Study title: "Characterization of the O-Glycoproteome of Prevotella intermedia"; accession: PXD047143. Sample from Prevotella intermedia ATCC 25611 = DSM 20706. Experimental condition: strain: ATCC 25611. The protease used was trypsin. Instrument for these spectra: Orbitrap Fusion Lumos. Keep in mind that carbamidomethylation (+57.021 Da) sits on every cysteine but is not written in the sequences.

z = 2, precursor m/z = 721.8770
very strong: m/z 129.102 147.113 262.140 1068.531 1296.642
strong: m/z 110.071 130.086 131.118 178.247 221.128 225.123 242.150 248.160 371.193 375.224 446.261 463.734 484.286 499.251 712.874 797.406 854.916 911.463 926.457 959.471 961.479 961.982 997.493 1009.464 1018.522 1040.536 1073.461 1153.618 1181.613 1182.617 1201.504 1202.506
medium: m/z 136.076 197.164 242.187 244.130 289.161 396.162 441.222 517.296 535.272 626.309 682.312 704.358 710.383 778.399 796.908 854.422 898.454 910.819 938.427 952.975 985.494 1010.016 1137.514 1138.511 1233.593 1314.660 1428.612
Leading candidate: [Acetyl]-ATLRPESEAALDK
Reliability: 0.70
Interpreted peaks: 129.102 -> y1-H2O, 130.086 -> y1-NH3, 147.113 -> y1, 244.130 -> y2-H2O, 262.140 -> y2, 371.193 -> int AALD, 375.224 -> y3, 446.261 -> y4, 463.734 -> b8++, 484.286 -> b4, 499.251 -> b9++, 517.296 -> y5, 710.383 -> b6, 712.874 -> prec-H2O++, 926.457 -> b8, 959.471 -> y9, 997.493 -> b9, 1040.536 -> a10, 1068.531 -> b10, 1153.618 -> a11, 1181.613 -> b11, 1182.617 -> b11 isotope, 1296.642 -> b12